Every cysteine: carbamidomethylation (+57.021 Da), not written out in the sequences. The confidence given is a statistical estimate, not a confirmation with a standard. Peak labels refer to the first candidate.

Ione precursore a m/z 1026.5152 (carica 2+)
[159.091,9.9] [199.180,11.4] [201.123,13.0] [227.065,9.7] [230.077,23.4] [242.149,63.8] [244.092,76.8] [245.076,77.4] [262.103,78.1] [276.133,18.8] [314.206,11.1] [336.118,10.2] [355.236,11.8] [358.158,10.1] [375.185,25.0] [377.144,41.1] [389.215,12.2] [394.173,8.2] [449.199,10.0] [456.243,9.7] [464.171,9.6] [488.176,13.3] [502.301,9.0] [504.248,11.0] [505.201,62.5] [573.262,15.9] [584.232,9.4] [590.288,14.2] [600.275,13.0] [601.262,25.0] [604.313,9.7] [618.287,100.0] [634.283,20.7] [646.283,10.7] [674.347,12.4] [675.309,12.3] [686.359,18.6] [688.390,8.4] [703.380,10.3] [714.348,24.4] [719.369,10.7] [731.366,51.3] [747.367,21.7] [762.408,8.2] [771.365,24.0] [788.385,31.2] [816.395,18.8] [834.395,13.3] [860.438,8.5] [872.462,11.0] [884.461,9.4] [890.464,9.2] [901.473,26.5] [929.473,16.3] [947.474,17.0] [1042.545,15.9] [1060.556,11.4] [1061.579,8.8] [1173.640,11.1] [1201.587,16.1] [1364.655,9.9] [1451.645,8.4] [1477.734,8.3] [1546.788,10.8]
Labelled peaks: 201.123 (int(LS)) | 230.077 (b2) | 242.149 (int(QL)) | 244.092 (y2-H2O) | 245.076 (y2-NH3) | 262.103 (y2) | 276.133 (int(FQ)) | 314.206 (int(LSL)) | 336.118 (int(DGY)) | 355.236 (int(QLI)) | 358.158 (y3-NH3) | 375.185 (y3) | 377.144 (b3) | 389.215 (int(FQL)) | 449.199 (int(DGYL)) | 488.176 (b4-NH3) | 502.301 (int(FQLI)) | 505.201 (b4) | 590.288 (a5) | 600.275 (b5-H2O) | 601.262 (b5-NH3) | 618.287 (b5) | 688.390 (y6) | 703.380 (a6) | 714.348 (b6-NH3) | 731.366 (b6) | 771.365 (b7-NH3) | 788.385 (b7) | 884.461 (b8-NH3) | 890.464 (y8-H2O) | 901.473 (b8) | 1201.587 (b11) | 1364.655 (b12) | 1477.734 (b13)
Candidates, best first:
1) NDFQLIGIQDGYLSLLQD | 0.99
PTMs: none
Elemental formula: C92H142N22O31
Calculated monoisotopic mass: 2051.0211 Da
Error: -2.6 ppm
Bond coverage: 12 of 17
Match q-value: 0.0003
Peptide ends: one end was not made by the enzyme

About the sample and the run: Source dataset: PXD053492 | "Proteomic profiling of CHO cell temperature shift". Taxon: Cricetulus griseus. Protease for the digest: trypsin. Data were collected with HCD fragmentation on Orbitrap Eclipse.